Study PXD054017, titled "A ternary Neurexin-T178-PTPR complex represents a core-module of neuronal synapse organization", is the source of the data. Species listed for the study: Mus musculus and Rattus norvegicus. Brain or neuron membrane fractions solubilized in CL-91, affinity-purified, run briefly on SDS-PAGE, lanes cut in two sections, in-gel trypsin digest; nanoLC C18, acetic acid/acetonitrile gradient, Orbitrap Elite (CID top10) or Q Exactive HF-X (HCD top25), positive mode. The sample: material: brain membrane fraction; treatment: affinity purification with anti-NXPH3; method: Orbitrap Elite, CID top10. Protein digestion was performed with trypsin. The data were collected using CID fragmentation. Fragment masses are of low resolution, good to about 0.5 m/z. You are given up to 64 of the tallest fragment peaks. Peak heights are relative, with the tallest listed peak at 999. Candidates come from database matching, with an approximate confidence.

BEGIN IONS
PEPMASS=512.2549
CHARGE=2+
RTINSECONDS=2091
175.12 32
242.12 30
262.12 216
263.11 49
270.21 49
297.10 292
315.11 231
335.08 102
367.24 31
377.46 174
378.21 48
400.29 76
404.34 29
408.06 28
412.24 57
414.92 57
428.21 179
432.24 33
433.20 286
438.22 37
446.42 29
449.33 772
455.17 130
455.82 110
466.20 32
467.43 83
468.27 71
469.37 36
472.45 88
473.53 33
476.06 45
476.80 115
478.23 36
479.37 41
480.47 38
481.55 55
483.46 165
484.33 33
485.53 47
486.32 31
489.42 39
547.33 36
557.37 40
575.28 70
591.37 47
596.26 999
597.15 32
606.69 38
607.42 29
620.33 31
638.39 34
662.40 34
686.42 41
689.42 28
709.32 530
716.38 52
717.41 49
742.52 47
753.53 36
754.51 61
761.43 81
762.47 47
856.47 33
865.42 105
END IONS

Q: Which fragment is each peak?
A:
175.12 → y1 +R
335.08 → y2 +C(+57.02)
449.33 → y3 +N
596.26 → y4 +F
709.32 → y5 +I
865.42 → y6 +K(+27.99)
433.20 → y6 2+
476.80 → y7 2+ +S
315.11 → b3 +ASK(+27.99)
428.21 → b4 +I
575.28 → b5 +F
689.42 → b6 +N
297.10 → b3-H2O
557.37 → b5-H2O
547.33 → a5
597.15 → y4 M+1

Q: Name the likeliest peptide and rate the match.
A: ASK(+27.99)IFNC(+57.02)R - 0.90

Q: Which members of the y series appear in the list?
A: y1, y2, y3, y4, y5, y6 and y7.